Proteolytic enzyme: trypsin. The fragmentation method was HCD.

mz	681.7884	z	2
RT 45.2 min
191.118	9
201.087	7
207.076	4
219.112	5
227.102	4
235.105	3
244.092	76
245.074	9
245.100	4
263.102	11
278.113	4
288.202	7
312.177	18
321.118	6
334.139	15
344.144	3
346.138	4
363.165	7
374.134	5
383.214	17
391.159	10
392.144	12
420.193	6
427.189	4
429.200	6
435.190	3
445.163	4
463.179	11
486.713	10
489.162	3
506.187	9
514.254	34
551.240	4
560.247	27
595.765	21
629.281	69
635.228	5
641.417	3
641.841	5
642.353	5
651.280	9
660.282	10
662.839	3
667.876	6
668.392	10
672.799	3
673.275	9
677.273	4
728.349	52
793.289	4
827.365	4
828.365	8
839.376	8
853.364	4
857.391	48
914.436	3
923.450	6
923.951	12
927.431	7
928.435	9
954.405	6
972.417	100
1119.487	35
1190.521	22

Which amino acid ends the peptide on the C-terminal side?
The residue is arginine (R).

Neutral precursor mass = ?
A neutral mass of 1361.562 Da follows from (m/z − 1.00728) × 2.

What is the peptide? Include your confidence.
[+43.0058]-EAFDEVDMAHR
Assignment confidence: 0.99
Could also be: none

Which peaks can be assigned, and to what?
m/z 312.177: y2
m/z 383.214: y3
m/z 514.254: y4
m/z 629.281: y5
m/z 728.349: y6
m/z 857.391: y7
m/z 429.200: y7^2
m/z 972.417: y8
m/z 486.713: y8^2
m/z 1119.487: y9
m/z 560.247: y9^2
m/z 1190.521: y10
m/z 595.765: y10^2
m/z 244.092: b2
m/z 391.159: b3
m/z 506.187: b4
m/z 635.228: b5
m/z 839.376: y7-H2O
m/z 420.193: y7-H2O^2
m/z 954.405: y8-H2O
m/z 551.240: y9-H2O^2
m/z 363.165: a3
m/z 673.275: precursor-NH3^2
m/z 191.118: int AF-CO
m/z 219.112: int AF
m/z 235.105: int FD-CO
m/z 245.074: int DE
m/z 263.102: int FD
m/z 334.139: int AFD
m/z 344.144: int DEV
m/z 374.134: int FDE-H2O
m/z 392.144: int FDE
m/z 463.179: int AFDE

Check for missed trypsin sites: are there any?
No missed sites.

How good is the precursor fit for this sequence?
Theoretical m/z = 681.7908, thus error = -3.5 ppm.